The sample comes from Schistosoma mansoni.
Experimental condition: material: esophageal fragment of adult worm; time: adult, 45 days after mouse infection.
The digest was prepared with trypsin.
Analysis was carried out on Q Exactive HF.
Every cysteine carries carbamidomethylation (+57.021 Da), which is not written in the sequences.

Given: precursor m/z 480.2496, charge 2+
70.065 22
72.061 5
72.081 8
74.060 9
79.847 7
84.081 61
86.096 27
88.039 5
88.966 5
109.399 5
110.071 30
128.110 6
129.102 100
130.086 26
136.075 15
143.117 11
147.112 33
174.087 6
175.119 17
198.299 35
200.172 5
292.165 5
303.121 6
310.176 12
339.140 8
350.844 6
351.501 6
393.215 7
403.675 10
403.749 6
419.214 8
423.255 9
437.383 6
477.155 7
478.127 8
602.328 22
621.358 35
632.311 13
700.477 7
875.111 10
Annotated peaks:
* 147.112 = y1 +K
* 310.176 = y2 +Y
* 423.255 = y3 +I
* 621.358 = y5 +PT
* 339.140 = b3 +NSH
* 129.102 = y1-H2O
* 130.086 = y1-NH3
* 292.165 = y2-H2O
* 632.311 = b6-H2O
* 174.087 = a2
* 70.065 = Imm-P
* 74.060 = Imm-T
* 84.081 = Imm-K-NH3
* 86.096 = Imm-L/I
* 110.071 = Imm-H
* 136.075 = Imm-Y
Putative IDs: {"NSHPTIYK": 0.95}
Modifications: none; Molecular formula: C43H66N12O13; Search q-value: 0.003; Protein's organism: Schistosoma mansoni; Precursor neutral mass: 958.485 Da; Stretches of unproven order: N1-H3, P4-T5